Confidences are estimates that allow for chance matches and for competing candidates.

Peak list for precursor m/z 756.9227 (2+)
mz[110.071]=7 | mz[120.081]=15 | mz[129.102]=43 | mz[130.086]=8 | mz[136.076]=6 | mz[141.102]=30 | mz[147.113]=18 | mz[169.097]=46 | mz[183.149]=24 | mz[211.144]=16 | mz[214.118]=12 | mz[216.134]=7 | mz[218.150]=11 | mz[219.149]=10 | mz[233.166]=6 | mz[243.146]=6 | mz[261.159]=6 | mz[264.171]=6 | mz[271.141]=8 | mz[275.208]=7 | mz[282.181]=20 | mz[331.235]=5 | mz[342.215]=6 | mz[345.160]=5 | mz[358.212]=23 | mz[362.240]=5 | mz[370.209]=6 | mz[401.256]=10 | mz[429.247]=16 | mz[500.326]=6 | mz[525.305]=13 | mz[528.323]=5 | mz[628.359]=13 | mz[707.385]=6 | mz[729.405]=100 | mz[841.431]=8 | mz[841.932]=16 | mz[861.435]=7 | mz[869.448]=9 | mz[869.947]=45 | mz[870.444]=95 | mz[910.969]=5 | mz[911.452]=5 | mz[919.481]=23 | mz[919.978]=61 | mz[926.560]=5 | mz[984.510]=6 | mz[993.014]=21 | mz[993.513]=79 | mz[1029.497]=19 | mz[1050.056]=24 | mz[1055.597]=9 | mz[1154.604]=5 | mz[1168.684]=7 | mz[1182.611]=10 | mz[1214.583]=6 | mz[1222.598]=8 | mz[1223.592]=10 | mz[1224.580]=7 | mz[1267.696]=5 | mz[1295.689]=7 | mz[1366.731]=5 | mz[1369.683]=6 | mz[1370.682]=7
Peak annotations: 129.102 y1-H2O, 130.086 y1-NH3, 147.113 y1, 214.118 b2, 218.150 y2, 331.235 y3, 345.160 b3, 707.385 y12²⁺, 926.560 y8, 1055.597 y9, 1168.684 y10, 1182.611 b10, 1267.696 a11, 1295.689 b11, 1366.731 b12
Proposed peptide: VNMLEGRPWVIAK
Certainty: good
Other contenders: -
Modified residues: none
Calculated mass: 1511.8283 Da
Matched intensity: 15%
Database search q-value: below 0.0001
Neutral mass: 1511.831 Da

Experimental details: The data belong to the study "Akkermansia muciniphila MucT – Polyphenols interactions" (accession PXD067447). In terms of species, the sample is from Akkermansia muciniphila ATCC BAA-835. Experimental condition: strain: MucT (ATCC BAA-835); material: cells; medium: basal medium; treatment: vehicle control; time: 21 h. Digested with trypsin. Acquired on Orbitrap Exploris 480 with HCD.